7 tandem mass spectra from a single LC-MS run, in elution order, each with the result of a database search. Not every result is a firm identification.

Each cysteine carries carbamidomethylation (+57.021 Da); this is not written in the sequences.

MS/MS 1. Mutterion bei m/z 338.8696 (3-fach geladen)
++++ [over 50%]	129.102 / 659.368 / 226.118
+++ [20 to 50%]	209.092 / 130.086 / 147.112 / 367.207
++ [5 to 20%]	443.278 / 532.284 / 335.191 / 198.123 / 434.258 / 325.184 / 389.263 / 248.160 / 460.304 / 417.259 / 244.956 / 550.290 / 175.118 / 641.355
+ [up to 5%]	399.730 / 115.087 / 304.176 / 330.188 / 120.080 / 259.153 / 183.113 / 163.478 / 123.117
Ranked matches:
  LNKPQVSTK [95%]
Modified residues: none
Fragment annotation: 129.10 is y1-H2O; 659.37 is y6; 130.09 is y1-NH3; 147.11 is y1; 335.19 is y3; 434.26 is y4; 325.18 is internal PQV; 248.16 is y2; 641.36 is y6-H2O; 330.19 is y6 2+

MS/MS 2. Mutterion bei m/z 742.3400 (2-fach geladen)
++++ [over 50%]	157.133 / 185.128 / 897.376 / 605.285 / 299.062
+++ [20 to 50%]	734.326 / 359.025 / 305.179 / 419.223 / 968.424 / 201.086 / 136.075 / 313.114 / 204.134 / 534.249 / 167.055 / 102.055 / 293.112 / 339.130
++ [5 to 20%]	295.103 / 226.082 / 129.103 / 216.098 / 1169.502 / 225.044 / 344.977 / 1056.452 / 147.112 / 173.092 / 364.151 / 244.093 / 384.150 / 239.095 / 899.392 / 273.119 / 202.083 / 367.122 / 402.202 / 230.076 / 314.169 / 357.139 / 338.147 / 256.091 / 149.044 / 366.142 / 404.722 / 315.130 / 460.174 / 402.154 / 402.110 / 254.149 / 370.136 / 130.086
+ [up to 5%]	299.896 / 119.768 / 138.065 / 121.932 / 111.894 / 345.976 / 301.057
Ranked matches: no confident match
Seems to contain ions of: LAENSAYEADNTGK, 2+, precursor 741.84. Ions: 147.11 is y1; 185.13 is b2; 204.13 is y2; 305.18 is y3; 314.17 is b3; 419.22 is y4; 534.25 is y5; 605.29 is y6; 734.33 is y7; 1169.50 is y11

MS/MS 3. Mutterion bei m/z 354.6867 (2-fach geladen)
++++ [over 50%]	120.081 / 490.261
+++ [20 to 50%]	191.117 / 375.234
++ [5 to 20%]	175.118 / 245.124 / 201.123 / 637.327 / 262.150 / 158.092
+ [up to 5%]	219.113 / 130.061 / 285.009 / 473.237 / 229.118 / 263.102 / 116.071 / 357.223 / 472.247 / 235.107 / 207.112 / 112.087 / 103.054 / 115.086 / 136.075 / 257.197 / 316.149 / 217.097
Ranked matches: no confident match

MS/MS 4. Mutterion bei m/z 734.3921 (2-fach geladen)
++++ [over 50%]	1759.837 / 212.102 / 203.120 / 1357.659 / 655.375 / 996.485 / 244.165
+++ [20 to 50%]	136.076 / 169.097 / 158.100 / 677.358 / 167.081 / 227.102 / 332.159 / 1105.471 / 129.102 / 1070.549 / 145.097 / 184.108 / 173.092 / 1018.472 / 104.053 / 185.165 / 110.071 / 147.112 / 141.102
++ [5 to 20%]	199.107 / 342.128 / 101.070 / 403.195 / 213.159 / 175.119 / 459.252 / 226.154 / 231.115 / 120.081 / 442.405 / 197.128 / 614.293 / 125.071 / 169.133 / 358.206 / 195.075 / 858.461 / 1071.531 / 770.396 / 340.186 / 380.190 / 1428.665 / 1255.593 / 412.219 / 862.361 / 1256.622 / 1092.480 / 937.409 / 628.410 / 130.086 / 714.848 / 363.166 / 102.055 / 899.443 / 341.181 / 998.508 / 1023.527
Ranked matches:
  VIANPDDDINLLR [70%]
Fragment annotation: 1070.55 is y9; 185.17 is a2; 213.16 is b2; 175.12 is y1; 858.46 is y7; 628.41 is y5

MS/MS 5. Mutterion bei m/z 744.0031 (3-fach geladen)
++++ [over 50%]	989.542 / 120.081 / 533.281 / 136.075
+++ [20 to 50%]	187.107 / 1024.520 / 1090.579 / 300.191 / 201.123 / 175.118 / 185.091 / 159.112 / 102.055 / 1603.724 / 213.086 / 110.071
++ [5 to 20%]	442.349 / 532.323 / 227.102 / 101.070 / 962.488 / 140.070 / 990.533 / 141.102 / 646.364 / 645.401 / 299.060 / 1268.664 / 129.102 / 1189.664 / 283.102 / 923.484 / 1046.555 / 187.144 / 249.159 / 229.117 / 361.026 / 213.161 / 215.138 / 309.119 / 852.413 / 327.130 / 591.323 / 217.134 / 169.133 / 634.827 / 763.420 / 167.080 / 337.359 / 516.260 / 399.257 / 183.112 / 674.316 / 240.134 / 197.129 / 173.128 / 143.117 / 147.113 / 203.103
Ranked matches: no peptide assigned

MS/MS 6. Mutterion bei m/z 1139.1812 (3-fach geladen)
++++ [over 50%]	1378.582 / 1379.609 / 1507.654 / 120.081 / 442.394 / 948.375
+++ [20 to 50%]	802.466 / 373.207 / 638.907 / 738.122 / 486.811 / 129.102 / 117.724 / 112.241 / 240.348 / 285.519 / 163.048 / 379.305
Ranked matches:
  EHFADSFNLTQDFSIGVEPSFNSEGESAPEK [60%]
Fragment annotation: 1378.58 is b25 2+; 1507.65 is y14; 120.08 is immonium F; 948.38 is b8; 373.21 is y3; 129.10 is y1-H2O

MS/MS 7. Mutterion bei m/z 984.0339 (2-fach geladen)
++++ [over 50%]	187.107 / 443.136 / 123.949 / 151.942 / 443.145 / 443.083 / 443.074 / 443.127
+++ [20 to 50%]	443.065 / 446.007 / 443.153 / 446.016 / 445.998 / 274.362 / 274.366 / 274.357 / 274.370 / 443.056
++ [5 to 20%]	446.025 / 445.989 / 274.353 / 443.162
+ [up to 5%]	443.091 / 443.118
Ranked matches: unknown

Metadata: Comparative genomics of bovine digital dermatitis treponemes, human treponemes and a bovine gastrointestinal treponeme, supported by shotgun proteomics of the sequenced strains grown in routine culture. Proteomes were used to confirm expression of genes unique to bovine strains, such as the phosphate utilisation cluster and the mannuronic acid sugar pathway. Experimental condition: material: cell pellet. The digest was prepared with trypsin. Acquired on Q Exactive.